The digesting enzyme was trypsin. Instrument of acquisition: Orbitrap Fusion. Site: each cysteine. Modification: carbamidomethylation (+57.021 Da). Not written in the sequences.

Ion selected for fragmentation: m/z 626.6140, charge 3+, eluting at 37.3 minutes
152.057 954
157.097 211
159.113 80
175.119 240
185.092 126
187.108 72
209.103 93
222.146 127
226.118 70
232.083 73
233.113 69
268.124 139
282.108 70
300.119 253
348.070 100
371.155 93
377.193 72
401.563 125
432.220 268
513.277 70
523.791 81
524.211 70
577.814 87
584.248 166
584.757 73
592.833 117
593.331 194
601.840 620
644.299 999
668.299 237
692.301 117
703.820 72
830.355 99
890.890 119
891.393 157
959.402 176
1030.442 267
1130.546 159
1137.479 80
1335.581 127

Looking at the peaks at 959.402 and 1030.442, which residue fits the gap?
The difference is 71.040, which corresponds to alanine (A), residue mass 71.037.

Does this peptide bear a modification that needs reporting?
No, none.

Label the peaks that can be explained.
157.097 is a2 | 175.119 is y1 | 185.092 is b2 | 209.103 is internal AH | 282.108 is b3-H2O | 300.119 is b3 | 371.155 is b4 | 377.193 is internal APAH | 432.220 is y3 | 584.248 is y10++ | 644.299 is y5 | 668.299 is y12++ | 703.820 is y13++ | 830.355 is y7 | 890.890 is y17++ | 891.393 is y17++ M+1 | 959.402 is y8 | 1030.442 is y9 | 1335.581 is y12

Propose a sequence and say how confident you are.
PSDATAPAHAEADPDQER
ID confidence: 0.99

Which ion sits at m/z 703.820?
m/z 703.820 is y13++: the last 13 residues (APAHAEADPDQER), charge 2+.

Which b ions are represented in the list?
b2, b3 and b4.

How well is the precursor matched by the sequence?
The deviation from the calculated m/z of 626.6135 is +0.8 ppm.

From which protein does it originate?
Cell division protein FtsZ (ftsZ, Q5LU54, Ruegeria pomeroyi), residues 513 to 530.